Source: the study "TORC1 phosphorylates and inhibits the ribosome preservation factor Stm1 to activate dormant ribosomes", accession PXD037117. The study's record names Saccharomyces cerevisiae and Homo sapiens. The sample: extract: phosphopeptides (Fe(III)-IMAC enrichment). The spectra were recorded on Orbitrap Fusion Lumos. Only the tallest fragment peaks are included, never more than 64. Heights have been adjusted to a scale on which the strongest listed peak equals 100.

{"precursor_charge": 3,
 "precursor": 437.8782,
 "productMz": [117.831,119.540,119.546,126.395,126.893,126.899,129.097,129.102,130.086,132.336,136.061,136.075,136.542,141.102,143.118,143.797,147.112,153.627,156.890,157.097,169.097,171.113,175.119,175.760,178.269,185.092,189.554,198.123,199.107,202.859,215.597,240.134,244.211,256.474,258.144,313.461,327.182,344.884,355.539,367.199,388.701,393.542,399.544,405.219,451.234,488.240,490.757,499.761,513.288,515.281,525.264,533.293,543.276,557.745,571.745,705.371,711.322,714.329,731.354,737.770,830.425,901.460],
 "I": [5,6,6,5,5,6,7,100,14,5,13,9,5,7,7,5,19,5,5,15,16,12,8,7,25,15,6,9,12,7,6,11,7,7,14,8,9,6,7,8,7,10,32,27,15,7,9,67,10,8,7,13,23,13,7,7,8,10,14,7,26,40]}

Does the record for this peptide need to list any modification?
Yes. Modification entry: phosphorylation on S6.

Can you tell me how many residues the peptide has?
A total of 11 residues.

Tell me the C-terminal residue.
Lysine, written K.

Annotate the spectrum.
y1+ +K 147.112 | y4+ +EKE 533.293 | b3++ +KSP 157.097 | y1-H2O+ 129.102 | y1-NH3+ 130.086 | y2-H2O+ 258.144 | y4-H2O+ 515.281 | y6-H3PO4+ 731.354 | y7-H3PO4+ 830.425 | y8-H3PO4+ 901.460 | y8-H3PO4++ 451.234 | y9-H3PO4++ 499.761 | y10-H3PO4++ 543.276 | b2-H2O+ 198.123 | b2-NH3+ 199.107 | b4-NH3+ 367.199 | prec-H3PO4+++ 405.219

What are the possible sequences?
1. KSPAVS(ph)EEKEK: 99%

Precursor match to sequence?
The m/z calculates to 437.8779, so the error is +0.7 ppm.

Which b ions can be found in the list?
b3.

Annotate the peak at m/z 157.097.
m/z 157.097 corresponds to b3++, i.e. the first 3 residues (KSP), charge 2+.